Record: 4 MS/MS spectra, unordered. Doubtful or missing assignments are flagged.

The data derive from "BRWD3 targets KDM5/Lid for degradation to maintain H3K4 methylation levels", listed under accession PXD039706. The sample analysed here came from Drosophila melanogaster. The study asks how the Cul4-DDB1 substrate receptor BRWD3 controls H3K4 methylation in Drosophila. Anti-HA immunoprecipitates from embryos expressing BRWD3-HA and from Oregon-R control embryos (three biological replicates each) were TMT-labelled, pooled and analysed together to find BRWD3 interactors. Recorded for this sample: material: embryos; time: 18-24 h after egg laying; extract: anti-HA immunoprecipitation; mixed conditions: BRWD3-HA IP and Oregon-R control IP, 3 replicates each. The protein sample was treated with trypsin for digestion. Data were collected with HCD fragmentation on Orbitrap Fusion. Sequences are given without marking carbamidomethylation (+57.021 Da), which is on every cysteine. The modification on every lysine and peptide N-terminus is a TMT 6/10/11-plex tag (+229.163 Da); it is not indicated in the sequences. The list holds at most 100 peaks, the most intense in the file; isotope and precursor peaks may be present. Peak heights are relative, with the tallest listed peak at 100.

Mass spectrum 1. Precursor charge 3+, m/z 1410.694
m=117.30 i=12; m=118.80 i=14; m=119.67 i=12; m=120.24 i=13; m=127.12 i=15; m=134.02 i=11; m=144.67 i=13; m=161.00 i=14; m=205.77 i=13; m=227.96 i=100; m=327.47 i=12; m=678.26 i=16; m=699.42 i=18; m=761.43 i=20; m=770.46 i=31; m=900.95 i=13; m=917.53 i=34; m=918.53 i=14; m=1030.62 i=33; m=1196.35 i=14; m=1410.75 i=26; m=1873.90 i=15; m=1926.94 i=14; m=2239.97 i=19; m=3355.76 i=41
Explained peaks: 761.43 [y7], 699.42 [b4], 770.46 [b5 +A], 917.53 [b6 +F], 1030.62 [b7 +L], 1926.94 [y33-17^2], 678.26 [internal PYECQ], 127.12 [tag reporter], 918.53 [b6 M+1]
Best candidate: EINIAFLPYECQVFSLDSPDTFQCLYSPAFASIR at M+2 - 60%
Observed mass: 4229.060 Da (M+2 peak)

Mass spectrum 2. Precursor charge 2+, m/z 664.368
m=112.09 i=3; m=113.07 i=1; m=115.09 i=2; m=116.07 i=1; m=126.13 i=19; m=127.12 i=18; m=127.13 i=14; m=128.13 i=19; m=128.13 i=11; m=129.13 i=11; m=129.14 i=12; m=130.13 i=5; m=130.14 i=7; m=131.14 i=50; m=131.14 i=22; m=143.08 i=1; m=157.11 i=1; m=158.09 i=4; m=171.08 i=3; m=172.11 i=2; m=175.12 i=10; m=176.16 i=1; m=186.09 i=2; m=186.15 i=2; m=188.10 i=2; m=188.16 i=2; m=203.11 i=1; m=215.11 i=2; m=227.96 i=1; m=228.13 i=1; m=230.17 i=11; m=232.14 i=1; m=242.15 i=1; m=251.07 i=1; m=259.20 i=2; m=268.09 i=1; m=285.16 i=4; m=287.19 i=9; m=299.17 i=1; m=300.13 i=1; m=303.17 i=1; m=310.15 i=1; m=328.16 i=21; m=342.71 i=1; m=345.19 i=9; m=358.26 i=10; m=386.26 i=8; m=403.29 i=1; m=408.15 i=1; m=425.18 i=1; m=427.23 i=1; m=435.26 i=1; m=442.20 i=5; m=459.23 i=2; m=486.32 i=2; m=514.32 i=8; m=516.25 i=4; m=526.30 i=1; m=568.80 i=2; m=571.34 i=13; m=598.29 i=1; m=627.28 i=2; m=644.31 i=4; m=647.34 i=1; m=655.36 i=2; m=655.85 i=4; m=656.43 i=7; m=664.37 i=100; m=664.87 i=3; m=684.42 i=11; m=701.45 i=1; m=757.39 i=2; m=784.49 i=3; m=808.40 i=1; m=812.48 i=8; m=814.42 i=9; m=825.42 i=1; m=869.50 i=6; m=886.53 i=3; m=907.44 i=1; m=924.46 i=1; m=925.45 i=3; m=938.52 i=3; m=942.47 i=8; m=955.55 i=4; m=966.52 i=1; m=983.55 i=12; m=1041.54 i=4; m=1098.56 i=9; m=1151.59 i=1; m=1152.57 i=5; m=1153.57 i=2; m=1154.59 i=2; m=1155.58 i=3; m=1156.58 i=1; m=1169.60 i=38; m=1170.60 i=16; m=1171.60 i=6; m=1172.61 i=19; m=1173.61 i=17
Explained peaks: 175.12 [y1 +R], 232.14 [y2 +G], 345.19 [y3 +P[+15.9949]], 459.23 [y4 +N], 516.25 [y5 +G], 644.31 [y6 +Q], 757.39 [y7 +L], 814.42 [y8 +G], 942.47 [y9 +Q], 1041.54 [y10 +V], 287.19 [b1 +G], 386.26 [b2 +V], 514.32 [b3 +Q], 571.34 [b4 +G], 684.42 [b5 +L], 812.48 [b6 +Q], 869.50 [b7 +G], 983.55 [b8 +N], 157.11 [y1-18], 158.09 [y1-17], 215.11 [y2-17], 328.16 [y3-17], 442.20 [y4-17], 627.28 [y6-17], 925.45 [y9-17], 966.52 [b8-17], 259.20 [a1], 358.26 [a2], 486.32 [a3], 656.43 [a5], 784.49 [a6], 955.55 [a8], 655.36 [precursor-18^2], 655.85 [precursor-17^2], 664.37 [precursor^2], 143.08 [internal P[+15.9949]G-28], 171.08 [internal P[+15.9949]G], 186.09 [internal QG], 228.13 [internal VQ], 242.15 [internal LQ], 285.16 [internal VQG], 299.17 [internal QGL], 300.13 [internal QGN], 427.23 [internal QGLQ], 112.09 [immonium R-17], 230.17 [intact tag], 126.13 [tag reporter], 127.12 [tag reporter], 127.13 [tag reporter], 128.13 [tag reporter], 128.13 [tag reporter], 129.13 [tag reporter], 129.14 [tag reporter], 130.13 [tag reporter], 130.14 [tag reporter], 131.14 [tag reporter], 131.14 [tag reporter], 664.87 [precursor^2 M+1]
Best candidate: GVQGLQGNP[+15.9949]GR - 90%
Share of listed intensity explained: 77%; Observed mass: 1326.721 Da; Stretches of unproven order: none

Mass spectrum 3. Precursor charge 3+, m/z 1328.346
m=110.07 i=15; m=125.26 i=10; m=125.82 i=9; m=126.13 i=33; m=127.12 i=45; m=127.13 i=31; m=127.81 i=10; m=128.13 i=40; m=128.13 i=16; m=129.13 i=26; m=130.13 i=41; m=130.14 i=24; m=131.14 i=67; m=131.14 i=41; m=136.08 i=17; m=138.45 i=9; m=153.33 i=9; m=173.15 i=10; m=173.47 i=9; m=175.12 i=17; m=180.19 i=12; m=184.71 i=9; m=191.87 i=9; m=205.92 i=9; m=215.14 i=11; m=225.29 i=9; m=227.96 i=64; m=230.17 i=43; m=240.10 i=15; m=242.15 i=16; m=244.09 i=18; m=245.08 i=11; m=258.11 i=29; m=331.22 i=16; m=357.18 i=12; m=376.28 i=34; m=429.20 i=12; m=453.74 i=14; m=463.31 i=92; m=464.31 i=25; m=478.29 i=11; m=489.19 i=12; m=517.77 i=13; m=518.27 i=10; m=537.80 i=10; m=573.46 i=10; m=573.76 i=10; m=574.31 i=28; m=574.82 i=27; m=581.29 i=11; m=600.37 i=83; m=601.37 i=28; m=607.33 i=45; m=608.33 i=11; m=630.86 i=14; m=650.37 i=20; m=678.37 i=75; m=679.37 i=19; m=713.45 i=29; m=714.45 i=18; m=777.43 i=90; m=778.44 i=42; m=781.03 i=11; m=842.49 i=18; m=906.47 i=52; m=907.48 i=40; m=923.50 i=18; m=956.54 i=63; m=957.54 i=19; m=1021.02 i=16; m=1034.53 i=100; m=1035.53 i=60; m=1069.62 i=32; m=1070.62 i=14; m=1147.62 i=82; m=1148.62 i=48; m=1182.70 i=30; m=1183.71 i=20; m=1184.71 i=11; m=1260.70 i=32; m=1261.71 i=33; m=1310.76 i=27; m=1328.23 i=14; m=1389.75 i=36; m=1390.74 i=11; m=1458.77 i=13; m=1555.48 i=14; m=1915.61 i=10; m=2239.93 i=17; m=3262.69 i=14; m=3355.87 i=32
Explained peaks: 376.28 [y1 +K], 463.31 [y2 +S], 600.37 [y3 +H], 713.45 [y4 +I], 842.49 [y5 +E], 956.54 [y6 +N], 1069.62 [y7 +I], 1182.70 [y8 +L], 1310.76 [y9 +Q], 331.22 [b1 +T], 478.29 [b2 +F], 607.33 [b3 +E], 678.37 [b4 +A], 777.43 [b5 +V], 906.47 [b6 +E], 1034.53 [b7 +Q], 1147.62 [b8 +L], 1260.70 [b9 +L], 1389.75 [b10 +E], 1458.77 [b11-18], 650.37 [a4], 240.10 [internal EQ-18], 242.15 [internal QL], 244.09 [internal NE], 245.08 [internal DE], 258.11 [internal EQ], 357.18 [internal VEQ], 429.20 [internal EAVE], 110.07 [immonium H], 136.08 [immonium Y], 230.17 [intact tag], 126.13 [tag reporter], 127.12 [tag reporter], 127.13 [tag reporter], 128.13 [tag reporter], 128.13 [tag reporter], 129.13 [tag reporter], 130.13 [tag reporter], 130.14 [tag reporter], 131.14 [tag reporter], 131.14 [tag reporter], 464.31 [y2 M+1], 601.37 [y3 M+1], 608.33 [b3 M+1], 679.37 [b4 M+1], 714.45 [y4 M+1], 778.44 [b5 M+1], 907.48 [b6 M+1], 957.54 [y6 M+1], 1035.53 [b7 M+1], 1070.62 [y7 M+1], 1148.62 [b8 M+1], 1183.71 [y8 M+1], 1184.71 [y8 M+2], 1261.71 [b9 M+1], 1390.74 [b10 M+1]
Best candidate: TFEAVEQLLESASTNADDDEYLQLINEIHSK at M+2 - 95%
Share of listed intensity explained: 79%; Observed mass: 3982.016 Da (M+2 peak); Stretches of unproven order: S11-L22

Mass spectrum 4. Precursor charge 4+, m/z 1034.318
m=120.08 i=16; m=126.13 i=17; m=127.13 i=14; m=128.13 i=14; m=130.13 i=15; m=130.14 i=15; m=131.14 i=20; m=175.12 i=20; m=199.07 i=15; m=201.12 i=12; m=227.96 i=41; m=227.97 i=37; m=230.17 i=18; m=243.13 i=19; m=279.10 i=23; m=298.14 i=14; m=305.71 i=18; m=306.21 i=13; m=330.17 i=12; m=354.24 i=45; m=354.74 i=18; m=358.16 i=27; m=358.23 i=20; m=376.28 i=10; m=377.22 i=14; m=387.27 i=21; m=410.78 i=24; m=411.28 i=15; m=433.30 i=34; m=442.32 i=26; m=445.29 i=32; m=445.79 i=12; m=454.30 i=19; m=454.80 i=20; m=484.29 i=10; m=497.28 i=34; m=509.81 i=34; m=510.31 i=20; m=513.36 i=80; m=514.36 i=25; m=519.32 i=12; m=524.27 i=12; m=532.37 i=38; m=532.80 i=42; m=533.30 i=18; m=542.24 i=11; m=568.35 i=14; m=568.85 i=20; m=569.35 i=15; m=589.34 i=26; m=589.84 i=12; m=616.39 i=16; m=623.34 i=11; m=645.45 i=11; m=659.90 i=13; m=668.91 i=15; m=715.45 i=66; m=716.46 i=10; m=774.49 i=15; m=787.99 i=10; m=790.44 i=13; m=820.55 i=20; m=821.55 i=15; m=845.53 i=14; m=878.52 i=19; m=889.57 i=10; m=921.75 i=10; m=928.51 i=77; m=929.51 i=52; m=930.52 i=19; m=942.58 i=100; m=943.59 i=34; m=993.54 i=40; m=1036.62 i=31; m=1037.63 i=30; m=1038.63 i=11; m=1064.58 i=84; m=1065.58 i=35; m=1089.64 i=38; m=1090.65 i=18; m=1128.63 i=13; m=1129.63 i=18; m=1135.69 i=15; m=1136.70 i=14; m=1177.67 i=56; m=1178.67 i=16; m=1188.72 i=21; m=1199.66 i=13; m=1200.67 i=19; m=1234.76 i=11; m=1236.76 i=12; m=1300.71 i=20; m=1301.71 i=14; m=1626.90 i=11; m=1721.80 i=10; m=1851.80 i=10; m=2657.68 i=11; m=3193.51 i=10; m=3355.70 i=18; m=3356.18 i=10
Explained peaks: 175.12 [y1 +R], 387.27 [y3 +IV], 928.51 [y8], 1128.63 [y10 +SL], 1199.66 [y11 +A], 1300.71 [y12 +T], 1626.90 [y16], 442.32 [b2 +VL], 513.36 [b3 +A], 820.55 [b6 +PPL], 1036.62 [b8 +SE], 1135.69 [b9 +V], 1234.76 [b10 +V], 484.29 [y4-18], 889.57 [b7-18], 230.17 [intact tag], 126.13 [tag reporter], 127.13 [tag reporter], 128.13 [tag reporter], 130.13 [tag reporter], 130.14 [tag reporter], 131.14 [tag reporter], 514.36 [b3 M+1], 821.55 [b6 M+1], 929.51 [y8 M+1], 930.52 [y8 M+2], 1037.63 [b8 M+1], 1038.63 [b8 M+2], 1129.63 [y10 M+1], 1136.70 [b9 M+1], 1200.67 [y11 M+1], 1301.71 [y12 M+1]
Best candidate: VLAPPLSEVVTAGEESAIESIGQAAALTASLPISEDIVR at M+1 - 90%
Share of listed intensity explained: 31%; Source protein: Uncharacterized protein, isoform C (Dmel\CG5756, A1ZB32); Organism: Drosophila melanogaster; Observed mass: 4133.243 Da (M+1 peak); Stretches of unproven order: V1-L2, P4-L6, S7-E8, T11-Q23, A24-L27, S30-L31, P32-D36, I37-V38